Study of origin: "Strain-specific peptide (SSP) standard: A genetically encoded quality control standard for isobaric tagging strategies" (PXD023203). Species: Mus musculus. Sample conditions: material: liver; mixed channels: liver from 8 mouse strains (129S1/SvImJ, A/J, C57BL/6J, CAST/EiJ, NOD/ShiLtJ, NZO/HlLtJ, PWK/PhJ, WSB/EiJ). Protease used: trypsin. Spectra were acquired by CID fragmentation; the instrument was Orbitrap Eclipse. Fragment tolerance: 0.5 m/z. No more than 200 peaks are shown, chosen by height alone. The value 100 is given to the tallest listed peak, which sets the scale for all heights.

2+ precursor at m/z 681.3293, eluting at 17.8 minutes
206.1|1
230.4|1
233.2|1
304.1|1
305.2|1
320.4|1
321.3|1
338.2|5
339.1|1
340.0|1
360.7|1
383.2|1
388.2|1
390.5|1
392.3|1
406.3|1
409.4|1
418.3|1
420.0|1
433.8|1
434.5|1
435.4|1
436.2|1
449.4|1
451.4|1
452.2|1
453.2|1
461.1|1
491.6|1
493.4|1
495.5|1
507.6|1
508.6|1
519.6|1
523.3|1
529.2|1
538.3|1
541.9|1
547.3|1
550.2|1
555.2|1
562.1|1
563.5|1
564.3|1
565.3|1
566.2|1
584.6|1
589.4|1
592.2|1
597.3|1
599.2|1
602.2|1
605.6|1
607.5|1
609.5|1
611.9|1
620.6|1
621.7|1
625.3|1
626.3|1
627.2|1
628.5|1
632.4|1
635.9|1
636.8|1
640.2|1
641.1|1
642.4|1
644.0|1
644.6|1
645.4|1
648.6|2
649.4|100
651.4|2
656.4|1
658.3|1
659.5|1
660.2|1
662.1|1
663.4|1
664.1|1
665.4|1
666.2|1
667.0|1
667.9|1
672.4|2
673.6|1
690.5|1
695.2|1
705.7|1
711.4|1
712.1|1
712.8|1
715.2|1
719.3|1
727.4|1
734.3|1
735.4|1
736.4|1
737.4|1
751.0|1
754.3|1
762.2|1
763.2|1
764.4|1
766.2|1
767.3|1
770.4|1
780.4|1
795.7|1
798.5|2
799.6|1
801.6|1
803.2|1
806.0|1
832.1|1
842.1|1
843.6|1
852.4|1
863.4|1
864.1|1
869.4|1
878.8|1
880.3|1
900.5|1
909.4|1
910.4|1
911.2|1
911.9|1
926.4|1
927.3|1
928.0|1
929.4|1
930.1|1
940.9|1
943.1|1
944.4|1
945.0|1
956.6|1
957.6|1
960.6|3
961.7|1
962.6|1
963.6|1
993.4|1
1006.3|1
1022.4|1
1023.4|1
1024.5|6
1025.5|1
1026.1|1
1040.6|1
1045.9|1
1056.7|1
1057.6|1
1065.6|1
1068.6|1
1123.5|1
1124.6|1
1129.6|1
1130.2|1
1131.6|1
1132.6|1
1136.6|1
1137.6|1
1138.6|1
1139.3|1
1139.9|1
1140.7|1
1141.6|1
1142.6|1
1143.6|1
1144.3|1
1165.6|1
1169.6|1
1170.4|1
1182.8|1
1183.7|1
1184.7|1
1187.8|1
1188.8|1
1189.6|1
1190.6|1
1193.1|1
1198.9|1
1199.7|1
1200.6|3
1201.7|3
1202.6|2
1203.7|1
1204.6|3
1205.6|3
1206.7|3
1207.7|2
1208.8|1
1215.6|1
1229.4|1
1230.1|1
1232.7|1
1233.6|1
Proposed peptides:
  [TMTpro]-MGGTM[Oxidation]PEYR	likely, 75%
  [TMTpro]-M[Oxidation]GGTMPEYR	unlikely, 10%
Taxon: Mus musculus
Identified fragments (best match): y2+ = 338.2; b4+ = 651.4; b7+ = 1024.5; b7+ isotope = 1025.5